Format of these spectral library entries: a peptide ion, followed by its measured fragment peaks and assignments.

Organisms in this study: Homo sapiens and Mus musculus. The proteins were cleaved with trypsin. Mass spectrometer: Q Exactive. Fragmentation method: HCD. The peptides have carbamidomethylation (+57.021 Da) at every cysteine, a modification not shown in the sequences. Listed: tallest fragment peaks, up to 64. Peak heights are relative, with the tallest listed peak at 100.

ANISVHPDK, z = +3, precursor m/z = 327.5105
[
102.055   10
110.071   89 [imm. H]
114.091   7
120.081   18
127.087   5
129.102   59 [y1-18]
130.086   42 [y1-17]
136.076   19
141.066   17
141.103   10
147.113   64 [y1]
155.118   14
157.133   6
159.113   100
169.061   15 [b2-17]
175.119   18
183.113   17
184.133   55
185.165   7
186.088   13 [b2]
187.108   15
200.139   25
204.134   8
207.112   12
209.140   6
211.107   6
213.086   6
216.134   11
228.134   5
231.613   11
234.145   42
235.117   10
237.136   10
247.107   10
248.630   9 [y4(2+)]
250.644   7
254.150   6
260.198   6
262.139   12 [y2]
288.153   8
290.161   10
305.184   49
306.155   12 [int(SVH-18)]
311.165   6
315.202   9
318.185   8
322.186   6
324.165   25 [int(SVH)]
332.135   8
341.175   12
341.679   13 [y6(2+)]
359.193   56 [y3]
381.219   7
391.183   8
403.229   10
426.234   11
462.220   12
463.259   11
468.245   42 [b5-17]
478.241   14 [y4-18]
496.250   15 [y4]
500.277   7
595.320   6 [y5]
682.352   25 [y6]
]
Confidence: 0.99

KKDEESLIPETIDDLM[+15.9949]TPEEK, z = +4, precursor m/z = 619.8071
[
102.055   25 [imm. E]
110.071   26
120.081   66
129.102   55 [b2(2+)]
130.086   34 [y1-17]
136.076   34
147.113   62 [y1]
157.134   59
159.092   20
173.128   32
175.119   27
183.149   84
185.128   61
187.144   26
197.129   18
199.108   57
199.180   49
201.123   41
211.144   57
215.139   39
227.103   95
227.175   22
229.118   21
242.150   27
243.134   30
258.146   31 [y2-18]
276.157   38 [y2]
310.140   52 [int(PET-18)]
328.150   66 [int(PET)]
356.145   19 [int(PEE)]
387.195   18
401.719   28
415.716   27 [b7(2+)]
448.767   25
458.261   40
502.251   90 [y4]
506.788   58
556.260   25 [int(PETID)]
579.293   18
585.294   19 [y5-18]
603.299   68 [y5]
609.816   23
671.286   48 [int(PETIDD)]
686.327   20
700.299   21
702.864   24
703.367   28
717.338   17 [b6]
750.333   47 [y6]
758.350   19 [y13-18(2+)]
767.380   57
807.396   17 [b14(2+)]
812.419   22 [b7-18]
813.364   38
823.930   82
830.426   100 [b7]
880.470   34
915.518   18 [a8]
924.396   21
941.422   30
943.511   88 [b8]
1003.409   36
1054.500   28
1093.473   25 [y9]
]
Confidence: 0.99

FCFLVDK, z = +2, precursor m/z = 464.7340
[
101.071   4
110.071   15
120.081   100 [imm. F]
129.102   29 [y1-18]
130.086   18 [y1-17]
147.113   25 [y1]
165.102   33
175.119   3
186.124   6
191.118   7
196.145   21
197.128   8
199.108   11
199.181   6
204.134   23
215.140   3
224.139   27
227.102   10
233.165   8
240.639   13
242.149   4
244.129   4 [y2-18]
254.637   4
257.140   10
261.160   14
262.140   24 [y2]
280.111   11 [a2]
285.135   8
291.080   5
305.182   26
308.106   21 [b2]
353.687   7
355.161   17
361.208   18 [y3]
364.165   3
367.683   8
371.208   24
376.197   4
417.715   5
418.267   10
421.190   13 [int(CFL)]
431.714   33
443.259   6
455.177   4 [b3]
468.245   7
474.298   9
480.272   16
481.260   5
488.256   6
508.267   21
509.259   8
531.353   6
621.360   17 [y5]
642.386   4
659.411   4
702.414   5
734.360   3
735.349   4
780.393   3
781.394   12 [y6]
788.451   5
862.420   7
863.411   7
885.509   3
]
Confidence: 0.99

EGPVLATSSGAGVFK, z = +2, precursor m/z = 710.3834
[
102.055   18 [a1]
110.071   42
120.081   60 [imm. F]
129.102   53 [y1-18]
130.086   32 [y1-17]
136.076   20
143.082   15
143.118   37
147.113   73 [y1]
155.082   13
157.134   29
169.133   65
175.119   31
185.129   33
188.103   14
197.129   33
211.144   87
214.155   25
215.139   17
216.098   21 [int(SGA)]
217.134   17
229.118   13
239.139   21
242.151   17
246.181   41
251.151   13
254.150   16 [int(GPV)]
258.146   19
266.114   42 [b3-18]
268.166   19
276.155   16
284.125   16 [b3]
294.182   24 [y2]
296.161   52
337.188   95
355.198   32 [a4]
365.182   48 [b4-18]
383.194   19 [b4]
387.190   13
450.272   22 [y4]
464.189   15
478.268   16 [b5-18]
522.258   18
595.229   16
600.802   15
657.342   100
665.362   16 [y7]
666.257   15
708.355   23
752.395   28 [y8]
822.376   21
853.443   59 [y9]
883.317   17
924.480   95 [y10]
941.433   13
969.434   23
970.359   23
985.513   14
1018.523   24
1037.568   60 [y11]
1056.547   17
1068.497   12
1075.546   26
1099.399   22
]
Confidence: 0.90